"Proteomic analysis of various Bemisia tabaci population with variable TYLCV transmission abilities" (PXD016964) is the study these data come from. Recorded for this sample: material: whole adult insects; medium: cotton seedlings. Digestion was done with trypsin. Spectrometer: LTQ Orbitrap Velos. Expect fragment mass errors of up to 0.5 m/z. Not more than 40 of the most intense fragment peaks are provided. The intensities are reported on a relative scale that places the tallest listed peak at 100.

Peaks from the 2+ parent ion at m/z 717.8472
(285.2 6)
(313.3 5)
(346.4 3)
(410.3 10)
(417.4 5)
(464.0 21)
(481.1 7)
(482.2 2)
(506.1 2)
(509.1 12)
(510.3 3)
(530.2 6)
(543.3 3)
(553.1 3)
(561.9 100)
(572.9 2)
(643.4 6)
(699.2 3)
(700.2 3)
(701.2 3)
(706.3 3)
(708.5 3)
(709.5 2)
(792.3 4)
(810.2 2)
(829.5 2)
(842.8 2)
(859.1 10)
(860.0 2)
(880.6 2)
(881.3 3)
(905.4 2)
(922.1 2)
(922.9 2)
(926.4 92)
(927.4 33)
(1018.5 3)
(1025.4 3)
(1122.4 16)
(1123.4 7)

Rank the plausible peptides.
C(mmts)YPVPDALIAGNR
How sure: 99%

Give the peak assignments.
561.9 = y11++ | 926.4 = y9+ | 927.4 = y9+ isotope | 464.0 = y9++ | 1122.4 = y11+ | 509.1 = b4+ | 410.3 = b3+ | 1123.4 = y11+ isotope | 481.1 = a4+ | 530.2 = y5+ | 417.4 = y4+ | 792.3 = b7+ | 1025.4 = y10+ | 1018.5 = b9+ | 510.3 = b4+ isotope | 829.5 = y8+ | 905.4 = b8+

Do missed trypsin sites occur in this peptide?
Missed sites: 0.

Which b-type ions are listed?
b3, b4, b7, b8 and b9.

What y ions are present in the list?
y4, y5, y8, y9, y10 and y11.

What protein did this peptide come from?
EGF-like domain-containing protein (BEMITA_LOCUS4861, A0A9P0C472), residues 412 to 424.